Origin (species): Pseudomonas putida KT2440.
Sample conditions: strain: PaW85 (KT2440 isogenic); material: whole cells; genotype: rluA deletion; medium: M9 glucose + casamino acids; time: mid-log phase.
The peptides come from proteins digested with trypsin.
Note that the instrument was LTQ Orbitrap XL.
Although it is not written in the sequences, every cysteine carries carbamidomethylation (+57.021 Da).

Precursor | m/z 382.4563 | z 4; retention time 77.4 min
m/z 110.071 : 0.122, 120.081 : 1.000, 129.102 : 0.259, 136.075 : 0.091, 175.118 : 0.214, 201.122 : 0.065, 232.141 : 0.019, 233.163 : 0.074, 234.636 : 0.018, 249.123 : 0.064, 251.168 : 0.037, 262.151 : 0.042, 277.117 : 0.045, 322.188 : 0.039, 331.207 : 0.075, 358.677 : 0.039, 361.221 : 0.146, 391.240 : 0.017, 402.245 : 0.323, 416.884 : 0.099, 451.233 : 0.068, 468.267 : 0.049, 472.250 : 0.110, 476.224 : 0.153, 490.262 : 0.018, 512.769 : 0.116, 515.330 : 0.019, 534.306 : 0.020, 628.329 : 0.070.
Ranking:
#1 LFEIKENGQHVGR (confidence 90%)
Mods: none
Monoisotopic mass: 1525.8001 Da
Precursor error: -2.6 ppm
Share of listed intensity explained: 55%
Bond coverage: 5 of 12
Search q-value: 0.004
Protein's organism: Pseudomonas putida
Order not shown by the fragments: L1-I4, K5-Q9
Marked peaks:
- y1, 175.118
- y2, 232.141
- y3, 331.207
- y4, 468.267
- y4^2, 234.636
- y9^2, 512.769
- y4-17, 451.233
- a2, 233.163
- int FE-28, 249.123
- int FE, 277.117
- H immonium, 110.071
- F immonium, 120.081